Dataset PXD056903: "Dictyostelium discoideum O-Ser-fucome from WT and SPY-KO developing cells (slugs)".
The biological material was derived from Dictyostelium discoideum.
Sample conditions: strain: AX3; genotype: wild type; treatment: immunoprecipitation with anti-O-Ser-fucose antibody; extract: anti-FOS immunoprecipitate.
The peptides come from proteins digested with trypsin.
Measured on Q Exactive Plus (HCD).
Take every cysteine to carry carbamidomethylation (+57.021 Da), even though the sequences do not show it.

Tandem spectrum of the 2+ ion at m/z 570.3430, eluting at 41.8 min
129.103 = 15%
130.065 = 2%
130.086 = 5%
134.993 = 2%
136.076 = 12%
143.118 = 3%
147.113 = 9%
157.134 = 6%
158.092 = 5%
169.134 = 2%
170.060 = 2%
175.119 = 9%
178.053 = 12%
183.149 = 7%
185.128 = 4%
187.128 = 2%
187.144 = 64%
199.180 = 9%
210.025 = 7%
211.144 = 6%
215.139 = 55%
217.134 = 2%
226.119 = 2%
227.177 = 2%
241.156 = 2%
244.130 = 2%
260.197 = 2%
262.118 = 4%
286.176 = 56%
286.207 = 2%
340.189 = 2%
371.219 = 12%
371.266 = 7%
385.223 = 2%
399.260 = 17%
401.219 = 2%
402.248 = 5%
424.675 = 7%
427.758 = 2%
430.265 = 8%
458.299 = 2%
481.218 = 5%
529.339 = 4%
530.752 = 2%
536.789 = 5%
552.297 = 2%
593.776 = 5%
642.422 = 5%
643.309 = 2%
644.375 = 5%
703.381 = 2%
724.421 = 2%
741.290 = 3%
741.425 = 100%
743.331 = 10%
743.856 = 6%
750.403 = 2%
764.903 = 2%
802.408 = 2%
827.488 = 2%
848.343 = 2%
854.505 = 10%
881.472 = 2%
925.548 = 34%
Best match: TLALPLENLR
Match probability: 99%
Mods: none | Share of listed intensity explained: 69% | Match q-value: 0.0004 | Protein's organism: Dictyostelium discoideum | Precursor neutral mass: 1138.671 Da | Order not shown by the fragments: T1-L2, L6-E7, N8-L9
Assigned peaks:
129.103 = 15% none
130.065 = 2% none
130.086 = 5% none
134.993 = 2% none
136.076 = 12% none
143.118 = 3% none
147.113 = 9% none
157.134 = 6% int(LA-CO)
158.092 = 5% y1-NH3
169.134 = 2% none
170.060 = 2% none
175.119 = 9% y1
178.053 = 12% none
183.149 = 7% int(LP-CO)
185.128 = 4% int(LA)
187.128 = 2% none
187.144 = 64% a2
199.180 = 9% none
210.025 = 7% none
211.144 = 6% int(LP)
215.139 = 55% b2
217.134 = 2% none
226.119 = 2% none
227.177 = 2% none
241.156 = 2% none
244.130 = 2% none
260.197 = 2% none
262.118 = 4% none
286.176 = 56% b3
286.207 = 2% none
340.189 = 2% int(PLE)
371.219 = 12% y6++
371.266 = 7% a4
385.223 = 2% y3-NH3
399.260 = 17% b4
401.219 = 2% none
402.248 = 5% y3
424.675 = 7% none
427.758 = 2% y7++
430.265 = 8% none
458.299 = 2% none
481.218 = 5% none
529.339 = 4% none
530.752 = 2% none
536.789 = 5% none
552.297 = 2% none
593.776 = 5% none
642.422 = 5% none
643.309 = 2% none
644.375 = 5% y5
703.381 = 2% none
724.421 = 2% none
741.290 = 3% none
741.425 = 100% y6
743.331 = 10% none
743.856 = 6% none
750.403 = 2% none
764.903 = 2% none
802.408 = 2% none
827.488 = 2% none
848.343 = 2% none
854.505 = 10% y7
881.472 = 2% none
925.548 = 34% y8
Another precursor seems to contribute: NHGHSNSGGLVGSVFNAIVPSVK [z=4] - 147.113 y1, 430.265 y4, 529.339 y5, 642.422 y6, 848.343 b9